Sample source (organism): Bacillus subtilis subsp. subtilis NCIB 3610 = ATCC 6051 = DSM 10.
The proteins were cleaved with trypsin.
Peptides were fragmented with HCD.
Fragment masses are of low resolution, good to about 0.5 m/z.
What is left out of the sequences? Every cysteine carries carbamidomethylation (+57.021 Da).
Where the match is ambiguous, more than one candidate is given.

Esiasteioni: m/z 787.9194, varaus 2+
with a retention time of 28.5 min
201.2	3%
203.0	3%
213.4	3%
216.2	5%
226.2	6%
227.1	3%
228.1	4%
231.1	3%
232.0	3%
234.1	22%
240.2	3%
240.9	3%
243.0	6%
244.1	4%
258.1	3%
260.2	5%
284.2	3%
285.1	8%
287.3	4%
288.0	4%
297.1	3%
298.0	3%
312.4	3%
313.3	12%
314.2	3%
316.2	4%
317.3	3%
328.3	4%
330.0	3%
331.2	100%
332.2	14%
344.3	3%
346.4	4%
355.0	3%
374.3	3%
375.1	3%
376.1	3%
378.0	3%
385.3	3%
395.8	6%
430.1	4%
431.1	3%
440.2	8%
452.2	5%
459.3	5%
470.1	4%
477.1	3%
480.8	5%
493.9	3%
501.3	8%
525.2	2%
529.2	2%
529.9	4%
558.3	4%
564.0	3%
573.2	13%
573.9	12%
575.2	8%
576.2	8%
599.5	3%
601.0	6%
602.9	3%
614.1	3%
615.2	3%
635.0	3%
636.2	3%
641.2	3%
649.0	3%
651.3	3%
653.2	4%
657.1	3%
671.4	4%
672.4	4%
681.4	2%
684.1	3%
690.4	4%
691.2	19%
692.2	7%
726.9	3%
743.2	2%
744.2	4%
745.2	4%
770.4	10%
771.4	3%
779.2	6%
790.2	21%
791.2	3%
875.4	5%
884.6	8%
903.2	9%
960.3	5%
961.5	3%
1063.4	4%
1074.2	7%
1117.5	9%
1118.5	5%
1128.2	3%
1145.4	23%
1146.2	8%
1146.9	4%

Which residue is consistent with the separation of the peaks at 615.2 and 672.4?
The match is glycine (G): gap 57.2, residue mass 57.0.

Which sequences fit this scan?
RQYQDVIGNAVPSK, confident, 99%

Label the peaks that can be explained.
y2	234.1
b2	285.1
y3-H2O	313.3
y3	331.2
y5	501.3
b10^2	573.2
y6	615.2
y7	672.4
b5	691.2
b5 iso1	692.2
b6	790.2
b6 iso1	791.2
b7	903.2
b8	960.3
b8 iso1	961.5
a10	1117.5
b10	1145.4
b10 iso1	1146.2

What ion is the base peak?
That peak, m/z 331.2, is y3: the last 3 residues (PSK), charge 1+.